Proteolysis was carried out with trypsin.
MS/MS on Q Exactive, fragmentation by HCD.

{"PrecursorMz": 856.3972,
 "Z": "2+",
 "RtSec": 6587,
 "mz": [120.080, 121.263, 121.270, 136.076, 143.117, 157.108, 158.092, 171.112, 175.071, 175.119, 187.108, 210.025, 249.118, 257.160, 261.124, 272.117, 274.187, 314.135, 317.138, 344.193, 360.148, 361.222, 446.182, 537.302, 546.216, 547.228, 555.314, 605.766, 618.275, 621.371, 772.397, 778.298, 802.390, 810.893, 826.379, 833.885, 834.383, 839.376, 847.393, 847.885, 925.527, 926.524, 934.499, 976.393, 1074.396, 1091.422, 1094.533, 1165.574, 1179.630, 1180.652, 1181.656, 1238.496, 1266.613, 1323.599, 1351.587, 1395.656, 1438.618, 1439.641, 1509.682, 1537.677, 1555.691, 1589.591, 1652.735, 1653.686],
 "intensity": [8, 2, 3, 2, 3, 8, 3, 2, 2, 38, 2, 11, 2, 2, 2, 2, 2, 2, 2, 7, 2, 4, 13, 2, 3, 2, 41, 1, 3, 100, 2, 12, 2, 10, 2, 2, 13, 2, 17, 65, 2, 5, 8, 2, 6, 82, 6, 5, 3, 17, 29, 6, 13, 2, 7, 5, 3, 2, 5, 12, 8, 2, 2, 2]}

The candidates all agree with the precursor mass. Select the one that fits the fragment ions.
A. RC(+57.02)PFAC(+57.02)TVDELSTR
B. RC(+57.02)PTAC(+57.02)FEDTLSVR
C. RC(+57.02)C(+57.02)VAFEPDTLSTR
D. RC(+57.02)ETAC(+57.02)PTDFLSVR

Option D. Matched b and y ions by option: 5 for A, 10 for B, 5 for C and 22 for D.

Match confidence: secure
Peak assignments:
ion	m/z
y1+	175.12
y2+	274.19
y3+	361.22
y5+	621.37
y8+	934.50
y9+	1094.53
y10+	1165.57
y11+	1266.61
y12+	1395.66
y13+	1555.69
b2+	317.14
b3+	446.18
b4+	547.23
b5+	618.28
b6+	778.30
b8+	976.39
b9+	1091.42
b9++	546.22
b10+	1238.50
b11+	1351.59
b12+	1438.62
b13+	1537.68
y1-H2O+	157.11
y1-NH3+	158.09
y2-NH3+	257.16
y3-NH3+	344.19
b9-NH3+	1074.40
a13+	1509.68
prec-H2O++	847.39
prec-NH3++	847.89
internal SV	187.11
internal PTD	314.14
imm(F)	120.08